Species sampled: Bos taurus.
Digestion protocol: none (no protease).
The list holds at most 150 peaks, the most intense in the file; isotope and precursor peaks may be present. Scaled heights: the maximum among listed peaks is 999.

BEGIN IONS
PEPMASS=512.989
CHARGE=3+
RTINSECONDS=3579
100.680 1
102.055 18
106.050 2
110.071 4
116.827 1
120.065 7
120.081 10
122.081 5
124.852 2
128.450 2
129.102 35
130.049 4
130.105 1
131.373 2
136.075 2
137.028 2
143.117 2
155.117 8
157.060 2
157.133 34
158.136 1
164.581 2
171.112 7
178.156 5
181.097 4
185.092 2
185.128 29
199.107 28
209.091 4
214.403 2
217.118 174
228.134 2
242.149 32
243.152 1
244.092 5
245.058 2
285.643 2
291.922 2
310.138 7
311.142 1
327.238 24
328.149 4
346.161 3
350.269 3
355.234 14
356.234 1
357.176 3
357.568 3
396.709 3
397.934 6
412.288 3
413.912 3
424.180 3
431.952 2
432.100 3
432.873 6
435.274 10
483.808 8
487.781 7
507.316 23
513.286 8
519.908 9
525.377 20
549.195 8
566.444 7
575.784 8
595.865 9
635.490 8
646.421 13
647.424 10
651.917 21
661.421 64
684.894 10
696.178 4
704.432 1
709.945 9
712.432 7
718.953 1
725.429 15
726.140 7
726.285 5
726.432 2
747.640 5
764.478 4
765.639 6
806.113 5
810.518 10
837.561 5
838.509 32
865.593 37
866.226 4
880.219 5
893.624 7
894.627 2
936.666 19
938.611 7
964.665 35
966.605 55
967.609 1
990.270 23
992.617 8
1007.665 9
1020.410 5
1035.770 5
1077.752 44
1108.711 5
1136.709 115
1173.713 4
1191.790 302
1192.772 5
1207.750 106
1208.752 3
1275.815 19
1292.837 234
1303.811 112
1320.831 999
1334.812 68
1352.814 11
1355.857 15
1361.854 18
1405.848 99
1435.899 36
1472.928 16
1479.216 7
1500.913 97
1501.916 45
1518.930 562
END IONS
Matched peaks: {"102.055": "y1-H2O", "120.065": "y1", "143.117": "internal GL-CO", "157.133": "a2", "158.136": "a2 isotope", "171.112": "internal GL", "185.128": "b2", "199.107": "y2-H2O", "217.118": "y2", "228.134": "internal IN", "242.149": "b3", "243.152": "b3 isotope", "244.092": "internal NE", "327.238": "a4", "328.149": "y3-H2O", "346.161": "y3", "355.234": "b4", "356.234": "b4 isotope", "357.176": "internal INE", "412.288": "internal GLKI", "651.917": "b12-H2O^2", "712.432": "y13^2", "865.593": "b8", "936.666": "a9", "964.665": "b9", "1077.752": "b10", "1191.790": "b11", "1292.837": "a12", "1303.811": "b12-NH3", "1320.831": "b12", "1334.812": "y12-H2O", "1352.814": "y12", "1405.848": "y13-H2O"}
Assignment: LAGLKILRVINEPT [0.99]
Mods: none
Elemental formula: C70H125N19O19
Intensity explained: 59%
Bond coverage: 10 of 13
Protein: Heat shock 70 kDa protein 13 (HSPA13, Q2TBX4)
Residues: 192-205
Species: Bos taurus
Neutral mass: 1535.945 Da
Stretches of unproven order: K5-R8